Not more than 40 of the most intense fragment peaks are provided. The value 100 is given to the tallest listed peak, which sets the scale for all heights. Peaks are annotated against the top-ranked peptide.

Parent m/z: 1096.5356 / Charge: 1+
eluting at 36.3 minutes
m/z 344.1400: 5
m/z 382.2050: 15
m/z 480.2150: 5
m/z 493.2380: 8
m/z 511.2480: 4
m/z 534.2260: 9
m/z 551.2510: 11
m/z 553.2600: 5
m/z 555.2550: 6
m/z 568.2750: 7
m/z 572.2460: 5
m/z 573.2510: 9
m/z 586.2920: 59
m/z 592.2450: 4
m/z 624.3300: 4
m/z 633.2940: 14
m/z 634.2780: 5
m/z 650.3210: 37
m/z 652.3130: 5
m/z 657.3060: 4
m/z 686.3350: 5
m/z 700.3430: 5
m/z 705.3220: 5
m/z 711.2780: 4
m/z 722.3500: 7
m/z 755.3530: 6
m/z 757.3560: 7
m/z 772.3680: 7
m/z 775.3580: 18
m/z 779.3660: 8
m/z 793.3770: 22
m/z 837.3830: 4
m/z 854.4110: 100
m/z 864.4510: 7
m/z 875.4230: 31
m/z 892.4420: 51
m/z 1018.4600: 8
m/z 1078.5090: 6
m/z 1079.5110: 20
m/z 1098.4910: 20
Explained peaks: y5 586.2920 | y6 +N 700.3430 | y7 +G 757.3560 | y8 +P 854.4110 | b5 511.2480 | b7 +PN 722.3500 | b8 +A 793.3770 | b9 +V 892.4420 | y8-NH3 837.3830 | b5-H2O 493.2380 | b7-NH3 705.3220 | b8-H2O 775.3580 | b9-NH3 875.4230 | a9 864.4510 | parent-H2O 1078.5090 | parent-NH3 1079.5110 | internal-LPGN 382.2050 | internal-PGNPN 480.2150 | internal-PGNPNA 551.2510
Sequences that fit:
  ELPGNPNAVW (prob. 0.99)
Modifications: none
Formula: C50H73N13O15
Precursor mass error: -6.0 ppm
Matched intensity: 68%
Bonds covered: 7 of 9
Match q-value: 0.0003
Protein: Splicing factor 3B subunit 3 (SF3B3, Q15393)
Protein's organism: Homo sapiens
Observed mass: 1095.528 Da
Order taken from the database: E1-L2, P6-N7

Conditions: Species of origin: Homo sapiens. Conditions of this sample: material: pleural effusion cells; clinical group: epithelioid malignant pleural mesothelioma; extract: HLA class I peptides (W6/32 immunoprecipitation). The experiment did not involve protease digestion of the sample. Analysis was carried out on Bruker Daltonics timsTOF series.